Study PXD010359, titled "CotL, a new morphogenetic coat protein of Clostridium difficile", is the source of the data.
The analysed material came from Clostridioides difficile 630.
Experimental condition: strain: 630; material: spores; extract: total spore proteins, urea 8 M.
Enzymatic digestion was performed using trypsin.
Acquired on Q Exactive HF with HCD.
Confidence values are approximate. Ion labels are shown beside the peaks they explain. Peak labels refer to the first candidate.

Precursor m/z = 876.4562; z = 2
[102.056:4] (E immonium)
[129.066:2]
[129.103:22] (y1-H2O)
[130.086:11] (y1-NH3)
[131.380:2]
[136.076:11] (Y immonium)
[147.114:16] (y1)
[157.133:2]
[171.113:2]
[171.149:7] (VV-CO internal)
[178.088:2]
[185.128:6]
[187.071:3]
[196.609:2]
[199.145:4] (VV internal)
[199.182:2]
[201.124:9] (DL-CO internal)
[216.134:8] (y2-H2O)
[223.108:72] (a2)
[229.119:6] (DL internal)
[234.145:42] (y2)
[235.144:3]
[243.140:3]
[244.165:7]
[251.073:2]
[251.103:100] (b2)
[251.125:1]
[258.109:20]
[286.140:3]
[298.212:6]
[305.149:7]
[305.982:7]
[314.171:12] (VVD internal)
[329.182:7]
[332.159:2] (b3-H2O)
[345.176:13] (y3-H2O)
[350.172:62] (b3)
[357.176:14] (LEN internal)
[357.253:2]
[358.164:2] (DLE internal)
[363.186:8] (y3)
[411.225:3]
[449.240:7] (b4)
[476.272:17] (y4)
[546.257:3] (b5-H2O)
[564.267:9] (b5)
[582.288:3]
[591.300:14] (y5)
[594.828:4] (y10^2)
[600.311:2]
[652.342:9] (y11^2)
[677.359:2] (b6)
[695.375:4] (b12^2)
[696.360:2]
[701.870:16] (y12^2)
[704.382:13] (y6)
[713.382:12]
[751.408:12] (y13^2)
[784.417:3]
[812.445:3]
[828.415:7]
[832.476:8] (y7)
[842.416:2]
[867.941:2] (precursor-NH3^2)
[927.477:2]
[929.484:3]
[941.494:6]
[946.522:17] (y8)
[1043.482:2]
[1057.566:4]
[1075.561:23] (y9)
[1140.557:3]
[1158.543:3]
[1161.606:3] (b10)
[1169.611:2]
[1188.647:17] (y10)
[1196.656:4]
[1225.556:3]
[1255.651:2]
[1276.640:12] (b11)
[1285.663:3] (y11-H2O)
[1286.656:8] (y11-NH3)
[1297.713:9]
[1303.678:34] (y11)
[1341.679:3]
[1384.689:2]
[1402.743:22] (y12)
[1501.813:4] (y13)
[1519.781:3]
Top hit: SYVVDLENKIDIESK [very strong, 99%]
PTMs: none; Molecular formula: C77H126N18O28; Calculated monoisotopic mass: 1750.8989 Da; Error: -0.6 ppm; Explained intensity: 79%; Bond coverage: 13 of 14; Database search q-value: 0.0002; Protein match: Spore coat protein CotB (cotB, Q18C29); Organism: Clostridioides difficile; Observed mass: 1750.898 Da; Order taken from the database: S1-Y2